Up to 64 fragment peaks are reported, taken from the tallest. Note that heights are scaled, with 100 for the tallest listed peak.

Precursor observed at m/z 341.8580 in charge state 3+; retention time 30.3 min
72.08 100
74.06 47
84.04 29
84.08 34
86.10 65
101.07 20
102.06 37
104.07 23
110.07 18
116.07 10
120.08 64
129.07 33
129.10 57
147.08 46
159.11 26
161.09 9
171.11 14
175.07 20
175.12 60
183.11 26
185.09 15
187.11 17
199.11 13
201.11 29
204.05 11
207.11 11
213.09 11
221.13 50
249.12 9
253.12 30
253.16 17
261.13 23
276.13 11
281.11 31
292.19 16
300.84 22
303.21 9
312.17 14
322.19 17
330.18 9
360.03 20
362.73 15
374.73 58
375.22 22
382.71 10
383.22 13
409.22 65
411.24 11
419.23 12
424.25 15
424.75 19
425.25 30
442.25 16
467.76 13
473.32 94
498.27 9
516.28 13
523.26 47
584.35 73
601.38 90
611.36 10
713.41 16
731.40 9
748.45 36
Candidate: SSTFQGIKR, near certain, 99%
Formula: C44H74N14O14
Calculated mass: 1022.5509 Da
Error: +1.2 ppm
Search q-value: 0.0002
Protein match: Intermembrane lipid transfer protein VPS13A (VPS13A, Q96RL7)
Position in protein: 3018-3026
Species: Homo sapiens
Observed mass: 1022.552 Da
Annotation:
ion	m/z
y4	473.32
y5	601.38
y5-17	584.35
imm L/I	86.10
imm F	120.08
y1	175.12
y6(2+)	374.73
imm T	74.06
a2	147.08
y6	748.45
imm K-17	84.08
y7(2+)	425.25
imm Q-17	84.04
imm Q	101.07
b2	175.07
y2	303.21

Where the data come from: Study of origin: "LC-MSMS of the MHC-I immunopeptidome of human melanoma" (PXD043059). This one is from Homo sapiens. Conditions of this sample: extract: MHC class I immunoprecipitated peptides. Peptides analyzed as is, no protease digest. Data acquired on orbitrap.